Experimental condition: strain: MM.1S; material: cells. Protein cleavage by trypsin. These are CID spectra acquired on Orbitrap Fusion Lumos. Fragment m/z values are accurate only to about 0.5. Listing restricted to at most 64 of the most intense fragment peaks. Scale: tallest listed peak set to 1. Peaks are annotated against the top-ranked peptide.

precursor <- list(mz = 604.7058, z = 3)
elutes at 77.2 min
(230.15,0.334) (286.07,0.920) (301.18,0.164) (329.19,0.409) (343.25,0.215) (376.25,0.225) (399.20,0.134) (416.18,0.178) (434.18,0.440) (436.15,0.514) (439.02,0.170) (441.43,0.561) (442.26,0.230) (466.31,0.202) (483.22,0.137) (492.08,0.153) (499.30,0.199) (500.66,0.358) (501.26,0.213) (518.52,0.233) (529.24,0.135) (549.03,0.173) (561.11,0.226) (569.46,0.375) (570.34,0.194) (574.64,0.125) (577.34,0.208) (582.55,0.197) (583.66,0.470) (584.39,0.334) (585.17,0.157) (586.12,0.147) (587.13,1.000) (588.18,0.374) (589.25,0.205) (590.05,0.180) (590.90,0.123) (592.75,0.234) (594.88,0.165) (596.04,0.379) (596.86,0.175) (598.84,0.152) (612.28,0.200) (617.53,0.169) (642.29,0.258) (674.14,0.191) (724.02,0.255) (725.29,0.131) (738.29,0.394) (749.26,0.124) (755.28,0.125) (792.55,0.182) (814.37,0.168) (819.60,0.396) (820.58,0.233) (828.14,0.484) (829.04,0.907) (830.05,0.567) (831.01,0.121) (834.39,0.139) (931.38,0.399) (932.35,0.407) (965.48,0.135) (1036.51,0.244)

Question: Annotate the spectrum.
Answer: {"441.43": "b6++", "466.31": "y3+ or y8++", "499.30": "b3+", "598.84": "precursor-H2O+++", "612.28": "b4+", "617.53": "b10++", "674.14": "b11++", "738.29": "b12++", "819.60": "b13++", "834.39": "y7+", "931.38": "y8+"}

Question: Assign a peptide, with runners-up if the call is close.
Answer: (tmt)-GLVLLRPPASLQYR 99%

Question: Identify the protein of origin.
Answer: Ribonucleases P/MRP protein subunit POP1 (POP1, Q99575, Homo sapiens), residues 1003 to 1016 (shared; other genes: 1).

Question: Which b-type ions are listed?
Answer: b3, b4, b6, b10, b11, b12 and b13.

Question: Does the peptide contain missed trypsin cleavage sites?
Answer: No.

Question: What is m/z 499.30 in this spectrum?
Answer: It is b3+ at m/z 499.30: the first 3 residues (GLV), charge 1+.